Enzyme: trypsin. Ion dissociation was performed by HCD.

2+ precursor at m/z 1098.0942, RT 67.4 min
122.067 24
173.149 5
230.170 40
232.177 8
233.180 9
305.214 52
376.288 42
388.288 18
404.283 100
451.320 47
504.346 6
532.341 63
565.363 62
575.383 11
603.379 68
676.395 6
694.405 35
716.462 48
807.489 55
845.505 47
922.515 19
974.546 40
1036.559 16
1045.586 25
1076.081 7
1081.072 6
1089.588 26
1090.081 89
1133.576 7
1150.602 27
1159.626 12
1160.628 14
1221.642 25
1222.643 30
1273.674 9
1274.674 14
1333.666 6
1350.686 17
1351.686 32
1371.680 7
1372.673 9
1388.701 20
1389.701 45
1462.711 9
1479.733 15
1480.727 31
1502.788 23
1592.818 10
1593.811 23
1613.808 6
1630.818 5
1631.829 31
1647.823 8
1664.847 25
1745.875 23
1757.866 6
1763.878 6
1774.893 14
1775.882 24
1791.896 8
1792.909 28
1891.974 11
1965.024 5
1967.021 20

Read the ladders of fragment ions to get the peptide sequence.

Neutral mass 2194.174 Da (precursor m/z 1098.0942, 2+).

With water plus a proton (19.018) as the starting point, the y ladder from the C-terminus reads:
y1 451.320: +432.302 = K(+304.21)
y2 565.363: +114.043 = N
y3 694.405: +129.042 = E
y4 807.489: +113.084 = L/I
y5 922.515: +115.026 = D
y6 1036.559: +114.044 = N
y7 1150.602: +114.043 = N
y8 1221.642: +71.040 = A
y9 1350.686: +129.044 = E
y10 1479.733: +129.047 = E
y11 1592.818: +113.085 = L/I
y13 1791.896: +199.078 = a gap consistent with A + Q
Spacing between the final y ion and MH+: 403.29 = V with the terminal +304.21

Starting from a proton (1.007), the b series reads from the N-terminus:
b1 404.283: +403.276 = V with the terminal +304.21
b2 532.341: +128.058 = Q
b3 603.379: +71.038 = A
b4 716.462: +113.083 = L/I
b5 845.505: +129.043 = E
b6 974.546: +129.041 = E
b7 1045.586: +71.040 = A
b8 1159.626: +114.040 = N
b9 1273.674: +114.048 = N
b10 1388.701: +115.027 = D
b12 1630.818: +242.117 = a gap consistent with E + L/I, or N + Q
MH+ - H2O - last b ion: 546.35 = a gap consistent with K(+304.21) + N

So the match is (tmtpro)-VQALEEANNDLENK(tmtpro), and its mass works out to 2194.173 Da. These steps cannot tell L from I.

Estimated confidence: 99%
Peaks accounted for:
305.214: whole tag
376.288: a1
404.283: b1
451.320: y1
504.346: a2
532.341: b2
565.363: y2
575.383: a3
603.379: b3
676.395: y3-18
694.405: y3
716.462: b4
807.489: y4
845.505: b5
922.515: y5
974.546: b6
1036.559: y6
1045.586: b7
1089.588: precursor-17^2
1133.576: y7-17
1150.602: y7
1159.626: b8
1160.628: b8 iso1
1221.642: y8
1222.643: y8 iso1
1273.674: b9
1274.674: b9 iso1
1333.666: y9-17
1350.686: y9
1371.680: b10-17
1372.673: b10-17 iso1
1388.701: b10
1462.711: y10-17
1479.733: y10
1592.818: y11
1613.808: b12-17
1630.818: b12
1791.896: y13